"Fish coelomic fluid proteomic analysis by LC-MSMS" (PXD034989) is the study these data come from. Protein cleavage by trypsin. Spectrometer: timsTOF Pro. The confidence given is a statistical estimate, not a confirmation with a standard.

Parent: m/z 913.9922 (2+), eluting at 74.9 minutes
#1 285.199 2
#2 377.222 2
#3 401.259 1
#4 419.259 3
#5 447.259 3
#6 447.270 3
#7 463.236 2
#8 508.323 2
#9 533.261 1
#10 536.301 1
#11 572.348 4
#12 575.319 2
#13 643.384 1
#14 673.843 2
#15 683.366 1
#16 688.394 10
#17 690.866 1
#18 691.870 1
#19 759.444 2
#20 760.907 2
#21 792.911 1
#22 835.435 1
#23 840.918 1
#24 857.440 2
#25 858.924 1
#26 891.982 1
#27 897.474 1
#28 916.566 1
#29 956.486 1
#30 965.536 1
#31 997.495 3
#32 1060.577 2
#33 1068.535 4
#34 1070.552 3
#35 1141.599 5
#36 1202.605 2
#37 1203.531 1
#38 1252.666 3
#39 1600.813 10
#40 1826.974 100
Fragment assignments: {"572.35": "y5", "997.50": "y8 +YFD", "1068.54": "y9 +A", "1252.67": "y11 +LA", "690.87": "y12++ +Q", "1600.81": "y14 +GY", "857.44": "y15++ +L", "447.26": "b4", "575.32": "b5 +Q", "688.39": "b6 +L", "759.44": "b7 +A", "683.37": "b12-H2O++", "1826.97": "precursor"}
Matches:
* LLGYQLAAYFDKPTAR (near certain, 99%)
Modifications: none; Chemical formula: C86H131N21O23; Error: -1.5 ppm; Intensity explained: 75%; Cleavages seen: 8 of 15; Observed mass: 1825.970 Da